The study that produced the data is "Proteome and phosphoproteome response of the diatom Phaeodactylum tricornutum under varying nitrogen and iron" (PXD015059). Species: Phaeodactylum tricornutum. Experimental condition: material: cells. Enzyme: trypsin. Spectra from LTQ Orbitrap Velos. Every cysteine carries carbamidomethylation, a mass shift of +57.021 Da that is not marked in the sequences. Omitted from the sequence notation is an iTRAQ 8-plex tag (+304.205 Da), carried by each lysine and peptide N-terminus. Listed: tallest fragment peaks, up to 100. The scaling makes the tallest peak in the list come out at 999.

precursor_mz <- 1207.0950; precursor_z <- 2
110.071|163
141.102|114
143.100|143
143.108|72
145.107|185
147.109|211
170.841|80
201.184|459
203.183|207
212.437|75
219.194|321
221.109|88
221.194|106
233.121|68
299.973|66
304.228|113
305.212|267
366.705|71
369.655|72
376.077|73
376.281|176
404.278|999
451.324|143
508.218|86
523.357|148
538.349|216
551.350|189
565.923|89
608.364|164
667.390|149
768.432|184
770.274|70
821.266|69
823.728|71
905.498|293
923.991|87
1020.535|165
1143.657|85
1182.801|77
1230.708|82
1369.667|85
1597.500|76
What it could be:
* VFGM[Oxidation]TSTEGYDHTESK | high
Modified residues: oxidation on M4
Elemental formula: C90[13C]14H161N25[15N]2O36S
Calculated mass: 2412.1729 Da
Intensity explained: 50%
Cleavages seen: 10 of 15
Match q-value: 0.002
Source protein: Flavodoxin-like domain-containing protein (PTTT1_LOCUS35102, A0A8J9X989)
Organism: Phaeodactylum tricornutum
Precursor neutral mass: 2412.175 Da
Marked peaks:
110.07 → H immonium
305.21 → cleaved tag
376.28 → a1
404.28 → b1
451.32 → y1
523.36 → a2
538.35 → y2
551.35 → b2
608.36 → b3
667.39 → y3
768.43 → y4
905.50 → y5
1020.54 → y6
1369.67 → y9